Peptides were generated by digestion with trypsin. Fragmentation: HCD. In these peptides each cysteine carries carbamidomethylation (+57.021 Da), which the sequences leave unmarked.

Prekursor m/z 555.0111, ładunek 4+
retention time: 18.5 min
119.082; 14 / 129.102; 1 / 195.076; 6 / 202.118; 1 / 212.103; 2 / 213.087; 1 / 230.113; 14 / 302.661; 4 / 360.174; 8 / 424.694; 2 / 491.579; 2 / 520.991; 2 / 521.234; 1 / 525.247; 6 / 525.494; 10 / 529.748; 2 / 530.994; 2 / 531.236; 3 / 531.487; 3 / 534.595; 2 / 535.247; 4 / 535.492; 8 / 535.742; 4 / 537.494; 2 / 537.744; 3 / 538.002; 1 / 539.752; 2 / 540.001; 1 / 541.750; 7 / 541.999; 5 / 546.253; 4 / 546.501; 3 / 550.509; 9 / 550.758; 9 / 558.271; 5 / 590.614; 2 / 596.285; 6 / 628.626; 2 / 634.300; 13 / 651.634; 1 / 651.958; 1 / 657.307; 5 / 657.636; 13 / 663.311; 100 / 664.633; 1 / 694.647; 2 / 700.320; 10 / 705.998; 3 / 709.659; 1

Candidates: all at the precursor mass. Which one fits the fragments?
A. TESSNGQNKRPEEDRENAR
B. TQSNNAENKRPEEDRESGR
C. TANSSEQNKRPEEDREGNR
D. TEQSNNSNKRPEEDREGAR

B

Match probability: 0.99
Peak labels: y(5)^2 (302.661) | y(6)^2 (360.174) | y(7)^2 (424.694) | y(9)^2 (537.744) | y(12)^3 (491.579) | y(13)^3 (534.595) | y(14)^3 (558.271) | y(15)^3 (596.285) | y(16)^3 (634.300) | y(17)^3 (663.311) | y(18)^3 (705.998) | y(18)^4 (529.748) | b(2) (230.113) | b(15)^3 (590.614) | b(2)-H2O (212.103) | b(2)-NH3 (213.087) | a(2) (202.118) | p-H2O^4 (550.509) | p-NH3^4 (550.758)